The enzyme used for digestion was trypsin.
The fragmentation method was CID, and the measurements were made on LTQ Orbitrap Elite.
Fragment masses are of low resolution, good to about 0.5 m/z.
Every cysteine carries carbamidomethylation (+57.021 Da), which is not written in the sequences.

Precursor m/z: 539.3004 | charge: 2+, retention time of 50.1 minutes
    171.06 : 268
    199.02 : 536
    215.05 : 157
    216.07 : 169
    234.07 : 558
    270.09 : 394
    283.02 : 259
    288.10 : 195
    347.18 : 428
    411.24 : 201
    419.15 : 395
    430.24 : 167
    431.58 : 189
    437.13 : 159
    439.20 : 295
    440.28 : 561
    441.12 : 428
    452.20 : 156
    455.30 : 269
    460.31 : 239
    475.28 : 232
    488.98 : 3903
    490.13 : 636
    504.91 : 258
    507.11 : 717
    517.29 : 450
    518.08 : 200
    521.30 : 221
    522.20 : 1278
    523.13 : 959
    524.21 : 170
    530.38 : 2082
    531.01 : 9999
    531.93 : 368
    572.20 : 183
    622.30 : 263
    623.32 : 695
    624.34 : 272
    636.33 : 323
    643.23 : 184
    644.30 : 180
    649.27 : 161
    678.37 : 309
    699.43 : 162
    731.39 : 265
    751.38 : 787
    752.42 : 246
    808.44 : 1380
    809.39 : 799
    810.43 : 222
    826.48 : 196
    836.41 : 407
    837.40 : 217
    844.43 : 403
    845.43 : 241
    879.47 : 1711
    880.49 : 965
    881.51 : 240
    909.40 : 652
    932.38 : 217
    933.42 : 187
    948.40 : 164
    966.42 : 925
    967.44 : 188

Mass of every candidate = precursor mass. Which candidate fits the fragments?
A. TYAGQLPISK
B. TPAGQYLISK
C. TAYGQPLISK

B fits best. Matching b and y ions: 6 for A, 14 for B and 7 for C.

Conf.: confident, 99%
Fragment matches:
a2 171.06
b2 199.02
y2 234.07
b3 270.09
y3 347.18
b5-18 437.13
y8(2+) 440.28
b5 455.30
y4 460.31
y9(2+) 488.98
precursor-18(2+) 530.38
y5 623.32
y5 13C 624.34
b7 731.39
y6 751.38
y6 13C 752.42
y7 808.44
y7 13C 809.39
b8 844.43
b8 13C 845.43
y8 879.47
y8 13C 880.49